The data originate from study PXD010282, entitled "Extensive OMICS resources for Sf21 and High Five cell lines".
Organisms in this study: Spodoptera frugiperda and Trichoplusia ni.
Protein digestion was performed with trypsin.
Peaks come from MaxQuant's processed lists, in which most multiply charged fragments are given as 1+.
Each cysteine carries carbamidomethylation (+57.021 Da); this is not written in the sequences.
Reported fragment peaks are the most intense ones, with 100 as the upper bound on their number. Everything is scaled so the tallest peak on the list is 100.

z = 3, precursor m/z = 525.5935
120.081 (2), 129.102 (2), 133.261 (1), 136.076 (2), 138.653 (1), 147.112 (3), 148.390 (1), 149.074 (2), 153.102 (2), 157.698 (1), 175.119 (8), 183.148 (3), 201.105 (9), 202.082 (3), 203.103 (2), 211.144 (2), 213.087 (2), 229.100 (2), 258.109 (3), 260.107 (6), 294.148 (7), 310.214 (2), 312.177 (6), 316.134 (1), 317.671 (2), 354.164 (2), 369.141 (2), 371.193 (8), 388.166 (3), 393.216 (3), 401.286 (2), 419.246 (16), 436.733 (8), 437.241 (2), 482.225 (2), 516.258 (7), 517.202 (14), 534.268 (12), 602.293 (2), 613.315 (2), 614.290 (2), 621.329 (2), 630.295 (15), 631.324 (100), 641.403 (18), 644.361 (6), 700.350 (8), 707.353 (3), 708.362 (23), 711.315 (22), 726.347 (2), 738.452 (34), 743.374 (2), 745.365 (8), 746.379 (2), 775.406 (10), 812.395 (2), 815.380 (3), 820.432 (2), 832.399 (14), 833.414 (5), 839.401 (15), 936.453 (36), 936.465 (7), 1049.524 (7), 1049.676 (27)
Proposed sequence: MQQELLSNPDMLR - 0.99
Chemical formula: C65H111N19O22S2 | Precursor mass error: -0.4 ppm | Intensity explained: 42% | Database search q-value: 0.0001 | Precursor neutral mass: 1573.759 Da
Matched peaks: y1 175.12, b2 260.11, QEL internal 371.19, b3 388.17, y3 419.25, y4-H2O 516.26, b4 517.20, y4 534.27, a5 602.29, y5-H2O 613.32, y5-NH3 614.29, b5 630.30, y5 631.32, b6-NH3 726.35, b6 743.37, y6 745.37, b7-H2O 812.40, y7-NH3 815.38, y7 832.40